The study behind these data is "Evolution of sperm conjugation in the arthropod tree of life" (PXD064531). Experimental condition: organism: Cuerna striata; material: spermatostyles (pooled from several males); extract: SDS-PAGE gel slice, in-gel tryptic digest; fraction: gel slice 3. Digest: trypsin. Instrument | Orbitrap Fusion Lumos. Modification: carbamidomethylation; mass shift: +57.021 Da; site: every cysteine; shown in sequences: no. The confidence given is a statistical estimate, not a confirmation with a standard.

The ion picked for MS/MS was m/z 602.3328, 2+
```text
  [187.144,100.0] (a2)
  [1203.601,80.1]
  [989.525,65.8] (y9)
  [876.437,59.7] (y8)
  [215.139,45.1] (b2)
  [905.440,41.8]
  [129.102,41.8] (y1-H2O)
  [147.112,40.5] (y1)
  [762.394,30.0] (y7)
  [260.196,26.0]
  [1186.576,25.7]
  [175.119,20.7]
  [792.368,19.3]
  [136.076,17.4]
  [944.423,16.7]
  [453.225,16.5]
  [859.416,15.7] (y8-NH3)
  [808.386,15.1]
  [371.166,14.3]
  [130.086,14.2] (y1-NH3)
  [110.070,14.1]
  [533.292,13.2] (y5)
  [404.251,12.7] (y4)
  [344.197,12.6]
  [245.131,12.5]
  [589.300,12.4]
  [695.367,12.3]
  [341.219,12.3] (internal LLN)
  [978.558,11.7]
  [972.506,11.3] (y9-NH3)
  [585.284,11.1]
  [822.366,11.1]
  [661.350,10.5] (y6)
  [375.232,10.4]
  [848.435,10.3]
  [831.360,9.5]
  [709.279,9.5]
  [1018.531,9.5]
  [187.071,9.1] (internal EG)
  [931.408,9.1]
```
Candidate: TLLNTQEGTVK
Probability: 0.99
Mods: none; Formula: C51H90N14O19; Monoisotopic mass: 1202.6507 Da; Explained intensity: 52%; Backbone bonds with an ion: 7 of 10; Neutral mass: 1202.651 Da; Stretches of unproven order: T1-L2, G8-V10